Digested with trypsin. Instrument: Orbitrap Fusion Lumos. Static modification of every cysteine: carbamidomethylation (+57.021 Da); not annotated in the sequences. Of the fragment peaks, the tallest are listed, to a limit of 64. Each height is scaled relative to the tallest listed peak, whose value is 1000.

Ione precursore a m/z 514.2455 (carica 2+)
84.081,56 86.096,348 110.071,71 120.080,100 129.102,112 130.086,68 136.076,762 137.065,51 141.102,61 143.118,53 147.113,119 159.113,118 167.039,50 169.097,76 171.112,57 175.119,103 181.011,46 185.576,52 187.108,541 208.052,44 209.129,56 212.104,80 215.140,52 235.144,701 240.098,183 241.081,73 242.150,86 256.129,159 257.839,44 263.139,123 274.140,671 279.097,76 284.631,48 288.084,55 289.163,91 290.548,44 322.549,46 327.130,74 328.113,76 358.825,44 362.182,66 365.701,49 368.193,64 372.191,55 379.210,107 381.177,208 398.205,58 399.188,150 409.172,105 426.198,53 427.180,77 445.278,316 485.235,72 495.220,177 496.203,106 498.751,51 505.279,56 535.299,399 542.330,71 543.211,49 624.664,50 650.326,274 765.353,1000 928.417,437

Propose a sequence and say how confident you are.
VYDDGVGFR, probability 0.99

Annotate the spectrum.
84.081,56[?] 86.096,348[?] 110.071,71[?] 120.080,100[Imm-F] 129.102,112[?] 130.086,68[?] 136.076,762[Imm-Y] 137.065,51[?] 141.102,61[?] 143.118,53[?] 147.113,119[?] 159.113,118[?] 167.039,50[?] 169.097,76[?] 171.112,57[?] 175.119,103[y1] 181.011,46[?] 185.576,52[?] 187.108,541[?] 208.052,44[?] 209.129,56[?] 212.104,80[?] 215.140,52[?] 235.144,701[a2] 240.098,183[?] 241.081,73[?] 242.150,86[?] 256.129,159[?] 257.839,44[?] 263.139,123[b2] 274.140,671[?] 279.097,76[YD internal] 284.631,48[?] 288.084,55[DDG internal] 289.163,91[?] 290.548,44[?] 322.549,46[?] 327.130,74[?] 328.113,76[?] 358.825,44[?] 362.182,66[y3-NH3] 365.701,49[?] 368.193,64[?] 372.191,55[?] 379.210,107[y3] 381.177,208[?] 398.205,58[?] 399.188,150[?] 409.172,105[?] 426.198,53[?] 427.180,77[?] 445.278,316[?] 485.235,72[?] 495.220,177[?] 496.203,106[?] 498.751,51[?] 505.279,56[?] 535.299,399[y5] 542.330,71[?] 543.211,49[?] 624.664,50[?] 650.326,274[y6] 765.353,1000[y7] 928.417,437[y8]

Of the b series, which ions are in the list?
b2.

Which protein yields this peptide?
Alpha-glucosidase (CTM62_07370, A0A2D3L7L8), residues 141 to 149 (other genes whose proteins hold it: 11).